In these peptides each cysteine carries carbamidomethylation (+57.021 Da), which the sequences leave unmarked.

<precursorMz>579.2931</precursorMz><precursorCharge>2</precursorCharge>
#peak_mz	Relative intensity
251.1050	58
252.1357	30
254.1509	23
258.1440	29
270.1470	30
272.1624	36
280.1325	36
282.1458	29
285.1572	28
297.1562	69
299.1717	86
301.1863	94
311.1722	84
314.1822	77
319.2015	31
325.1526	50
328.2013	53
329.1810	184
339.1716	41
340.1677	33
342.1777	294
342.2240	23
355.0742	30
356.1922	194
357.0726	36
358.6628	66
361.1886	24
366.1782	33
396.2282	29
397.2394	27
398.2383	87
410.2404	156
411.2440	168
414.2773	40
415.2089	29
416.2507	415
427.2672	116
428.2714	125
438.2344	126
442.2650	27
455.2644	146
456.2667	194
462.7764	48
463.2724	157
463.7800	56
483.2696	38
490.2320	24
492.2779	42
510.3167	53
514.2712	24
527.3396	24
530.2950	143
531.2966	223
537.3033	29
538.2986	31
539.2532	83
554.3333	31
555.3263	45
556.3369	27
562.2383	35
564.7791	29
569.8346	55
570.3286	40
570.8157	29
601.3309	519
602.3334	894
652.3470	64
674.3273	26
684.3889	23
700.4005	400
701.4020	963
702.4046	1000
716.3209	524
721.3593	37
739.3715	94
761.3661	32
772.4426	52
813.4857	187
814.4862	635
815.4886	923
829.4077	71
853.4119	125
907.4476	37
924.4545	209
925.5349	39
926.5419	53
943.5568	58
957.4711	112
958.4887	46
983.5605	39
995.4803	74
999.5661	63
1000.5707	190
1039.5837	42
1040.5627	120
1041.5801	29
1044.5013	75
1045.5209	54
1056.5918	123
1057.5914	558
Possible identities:
- LSGALPEDEAR: 0.90
Chemical formula: C48H80N14O19
Calculated mass: 1156.5724 Da
Intensity explained: 10%
Backbone bonds with an ion: 6 of 10
Protein match: Conserved domain protein (MXAN_2357, Q1D9U6)
Position in protein: 370-380
Species: Myxococcus xanthus
Order not shown by the fragments: P6-E7, D8-R11
Peak labels: 490.2320 y4 | 716.3209 y6 | 358.6628 y6++ | 829.4077 y7 | 415.2089 y7++ | 957.4711 y9 | 1044.5013 y10 | 258.1440 b3 | 329.1810 b4 | 442.2650 b5 | 311.1722 b4-H2O | 301.1863 a4
Probably mixed in: VGGQLVANPTAK [z=2] - 342.1777 b4 | 416.2507 y4 | 455.2644 b5 | 530.2950 y5 | 554.3333 b6 | 601.3309 y6 | 700.4005 y7 | 813.4857 y8

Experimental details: Sample origin: Myxococcus xanthus DK 1622. Experimental condition: strain: DK1622 background; material: cells. The proteins had been digested by trypsin. Fragmentation by HCD; spectra measured on Orbitrap Exploris 480.